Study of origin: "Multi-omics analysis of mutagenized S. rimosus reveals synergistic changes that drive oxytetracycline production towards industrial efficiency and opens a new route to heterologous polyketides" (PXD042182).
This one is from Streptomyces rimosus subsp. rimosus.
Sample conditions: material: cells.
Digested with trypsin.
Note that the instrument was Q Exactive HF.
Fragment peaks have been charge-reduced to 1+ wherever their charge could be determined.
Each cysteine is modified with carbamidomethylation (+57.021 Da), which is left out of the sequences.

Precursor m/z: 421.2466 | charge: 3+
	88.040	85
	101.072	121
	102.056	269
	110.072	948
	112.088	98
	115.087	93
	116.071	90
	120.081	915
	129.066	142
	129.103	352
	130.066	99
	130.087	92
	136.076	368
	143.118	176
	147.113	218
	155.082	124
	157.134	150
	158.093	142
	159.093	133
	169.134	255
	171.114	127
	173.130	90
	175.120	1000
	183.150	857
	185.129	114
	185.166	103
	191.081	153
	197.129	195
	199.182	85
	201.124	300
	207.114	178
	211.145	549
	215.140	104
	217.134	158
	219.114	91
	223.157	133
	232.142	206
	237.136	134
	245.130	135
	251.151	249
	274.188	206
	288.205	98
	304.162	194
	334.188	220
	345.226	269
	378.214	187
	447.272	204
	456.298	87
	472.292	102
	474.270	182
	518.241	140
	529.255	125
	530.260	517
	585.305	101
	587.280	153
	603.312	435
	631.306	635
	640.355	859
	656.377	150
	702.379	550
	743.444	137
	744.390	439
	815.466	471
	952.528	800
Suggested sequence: LPVHLVEELGR
Est. probability: 0.99
Mods: none
Explained intensity: 43%
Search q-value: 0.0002
Species: Streptomyces rimosus
Neutral mass: 1260.718 Da
Order not shown by the fragments: L1-P2
Annotated peaks:
175.120  y1 +R
232.142  y2 +G
345.226  y3 +L
474.270  y4 +E
603.312  y5 +E
702.379  y6 +V
815.466  y7 +L
952.528  y8 +H
211.145  b2 +LP
447.272  b4 +VH
158.093  y1-NH3
585.305  y5-H2O
183.150  a2
334.188  int(PVH)
102.056  E immonium
110.072  H immonium
112.088  R-NH3 immonium